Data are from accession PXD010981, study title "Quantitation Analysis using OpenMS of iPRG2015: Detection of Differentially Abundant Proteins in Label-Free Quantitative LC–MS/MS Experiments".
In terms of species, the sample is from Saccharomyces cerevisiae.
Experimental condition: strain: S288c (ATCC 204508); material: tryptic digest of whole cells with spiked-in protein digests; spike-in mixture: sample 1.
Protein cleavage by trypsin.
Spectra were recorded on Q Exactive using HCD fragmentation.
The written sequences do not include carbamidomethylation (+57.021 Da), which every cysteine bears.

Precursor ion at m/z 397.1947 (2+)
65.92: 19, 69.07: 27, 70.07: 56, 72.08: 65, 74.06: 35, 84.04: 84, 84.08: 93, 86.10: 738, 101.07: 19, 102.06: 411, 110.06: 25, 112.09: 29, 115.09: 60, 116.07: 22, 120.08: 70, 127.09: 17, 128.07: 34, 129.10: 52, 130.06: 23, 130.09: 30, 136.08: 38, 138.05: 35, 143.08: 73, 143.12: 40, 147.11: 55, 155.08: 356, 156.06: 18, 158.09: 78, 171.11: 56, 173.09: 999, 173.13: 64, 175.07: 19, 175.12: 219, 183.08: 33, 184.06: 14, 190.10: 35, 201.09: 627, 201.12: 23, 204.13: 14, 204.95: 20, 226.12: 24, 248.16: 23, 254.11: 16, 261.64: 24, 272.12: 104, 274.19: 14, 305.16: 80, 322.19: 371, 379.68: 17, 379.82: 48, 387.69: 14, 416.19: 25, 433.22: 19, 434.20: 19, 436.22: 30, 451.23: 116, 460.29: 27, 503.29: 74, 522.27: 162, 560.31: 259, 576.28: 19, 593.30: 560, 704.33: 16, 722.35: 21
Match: AEAAEFR (near certain, 99%)
Intensity explained: 62% | Bond coverage: 6 of 6 | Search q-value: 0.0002 | Protein match: Proteasome subunit alpha type-1 (SCL1, P21243) | Taxon: Saccharomyces cerevisiae | Measured neutral mass: 792.375 Da | Residues whose order the peaks leave open: none
Labelled peaks:
173.09: a2
201.09: b2
593.30: y5
102.06: Imm-E
322.19: y2
175.12: y1
522.27: y4
451.23: y3
272.12: b3
84.04: Imm-E-H2O
305.16: y2-NH3
158.09: y1-NH3
143.08: internal AA
120.08: Imm-F
115.09: internal AA-CO
183.08: b2-H2O
112.09: Imm-R-NH3
261.64: y4^2
722.35: y6
433.22: y3-H2O
576.28: y5-NH3
434.20: y3-NH3
254.11: b3-H2O
704.33: y6-H2O